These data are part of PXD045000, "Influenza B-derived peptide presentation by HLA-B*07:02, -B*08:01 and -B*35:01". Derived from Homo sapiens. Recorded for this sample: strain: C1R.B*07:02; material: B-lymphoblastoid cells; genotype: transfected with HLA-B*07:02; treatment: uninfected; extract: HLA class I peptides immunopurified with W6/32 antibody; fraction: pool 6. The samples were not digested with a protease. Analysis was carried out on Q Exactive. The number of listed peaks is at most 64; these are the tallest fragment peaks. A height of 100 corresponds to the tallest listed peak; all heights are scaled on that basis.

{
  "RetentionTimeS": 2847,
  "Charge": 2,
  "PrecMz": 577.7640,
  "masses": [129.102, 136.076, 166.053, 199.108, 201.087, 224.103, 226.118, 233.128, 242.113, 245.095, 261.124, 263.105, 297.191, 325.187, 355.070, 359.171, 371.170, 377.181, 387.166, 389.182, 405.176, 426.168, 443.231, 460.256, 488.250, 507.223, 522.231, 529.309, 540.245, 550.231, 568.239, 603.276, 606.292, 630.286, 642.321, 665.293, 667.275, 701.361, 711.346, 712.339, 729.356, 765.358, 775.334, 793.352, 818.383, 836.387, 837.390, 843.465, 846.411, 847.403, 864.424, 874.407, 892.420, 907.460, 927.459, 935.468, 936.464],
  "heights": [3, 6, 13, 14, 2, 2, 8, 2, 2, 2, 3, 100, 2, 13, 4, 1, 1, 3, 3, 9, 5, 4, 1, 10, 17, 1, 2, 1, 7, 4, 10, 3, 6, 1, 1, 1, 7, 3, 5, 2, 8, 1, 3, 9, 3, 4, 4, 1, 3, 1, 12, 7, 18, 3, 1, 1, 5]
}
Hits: {"YPQVPGSYPM[Oxidation]": "99%"}
Formula: C53H75N11O16S; Calculated monoisotopic mass: 1153.5114 Da; Intensity explained: 75%; From protein: RNA-binding protein EWS (EWSR1, Q01844); Organism: Homo sapiens; Stretches of unproven order: Y1-P2, P5-G6
Peak annotations: 166.053 [y1+], 263.105 [y2+], 426.168 [y3+], 667.275 [y6+], 261.124 [b2+], 389.182 [b3+], 488.250 [b4+], 642.321 [b6+], 729.356 [b7+], 892.420 [b8+], 199.108 [y2-CH4SO+], 245.095 [y2-H2O+], 603.276 [y6-CH4SO+], 927.459 [y9-CH4SO+], 371.170 [b3-H2O+], 711.346 [b7-H2O+], 874.407 [b8-H2O+], 233.128 [a2+], 460.256 [a4+], 701.361 [a7+], 864.424 [a8+], 224.103 [int PGS-H2O], 226.118 [int PQ], 242.113 [int PGS], 325.187 [int PQV], 405.176 [int PGSY], 136.076 [immonium Y]